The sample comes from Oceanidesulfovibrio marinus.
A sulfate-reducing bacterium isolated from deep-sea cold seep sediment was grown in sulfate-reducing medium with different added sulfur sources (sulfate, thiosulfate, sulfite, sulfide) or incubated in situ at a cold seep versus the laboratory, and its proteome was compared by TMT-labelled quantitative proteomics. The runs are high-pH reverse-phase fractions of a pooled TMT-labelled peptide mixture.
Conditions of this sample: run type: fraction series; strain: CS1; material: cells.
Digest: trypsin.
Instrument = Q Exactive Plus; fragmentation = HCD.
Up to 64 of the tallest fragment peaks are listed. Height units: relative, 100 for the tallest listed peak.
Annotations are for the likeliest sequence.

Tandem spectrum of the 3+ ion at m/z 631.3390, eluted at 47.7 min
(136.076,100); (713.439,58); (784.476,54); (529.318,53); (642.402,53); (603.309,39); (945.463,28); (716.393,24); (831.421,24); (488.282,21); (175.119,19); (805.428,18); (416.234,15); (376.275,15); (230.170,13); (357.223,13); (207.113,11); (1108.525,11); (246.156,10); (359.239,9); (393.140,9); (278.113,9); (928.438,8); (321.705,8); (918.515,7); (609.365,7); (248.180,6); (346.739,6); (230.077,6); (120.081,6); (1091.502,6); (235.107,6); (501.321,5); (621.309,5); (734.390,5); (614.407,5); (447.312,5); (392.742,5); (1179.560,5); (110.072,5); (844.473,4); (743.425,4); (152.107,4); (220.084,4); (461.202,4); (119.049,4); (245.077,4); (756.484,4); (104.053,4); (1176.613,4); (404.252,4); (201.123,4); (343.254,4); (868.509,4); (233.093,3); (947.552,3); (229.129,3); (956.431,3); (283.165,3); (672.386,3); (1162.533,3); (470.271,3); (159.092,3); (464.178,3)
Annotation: {"imm. Y": 136.076, "b5": 713.439, "b6": 784.476, "b3": 529.318, "b4": 642.402, "y5": 603.309, "y8": 945.463, "y6": 716.393, "y7": 831.421, "y4": 488.282, "y1": 175.119, "b2": 416.234, "tag ion": 230.170, "int. AY-CO": 207.113, "y9": 1108.525, "y2": 246.156, "y3": 359.239, "int. YND": 393.140, "int. YN": 278.113, "y8-NH3": 928.438, "int. ND": 230.077, "y9-NH3": 1091.502, "int. AY": 235.107, "a3": 501.321, "a4": 614.407, "y10": 1179.560, "int. DE": 245.077, "a6": 756.484, "b9": 1176.613, "y2-NH3": 229.129, "y10-NH3": 1162.533, "y4-H2O": 470.271, "int. AYND": 464.178}
Suggested sequence: [TMT6plex]-GELIAAYNDIDEIAR, almost certain
Elemental formula: C80[13C]4H135N20[15N]O28
Calculated monoisotopic mass: 1890.9890 Da
Precursor mass error: +3.3 ppm
Matched intensity: 78%
Backbone bonds with an ion: 13 of 14
Species: Oceanidesulfovibrio marinus
Measured neutral mass: 1890.995 Da
Order taken from the database: G1-E2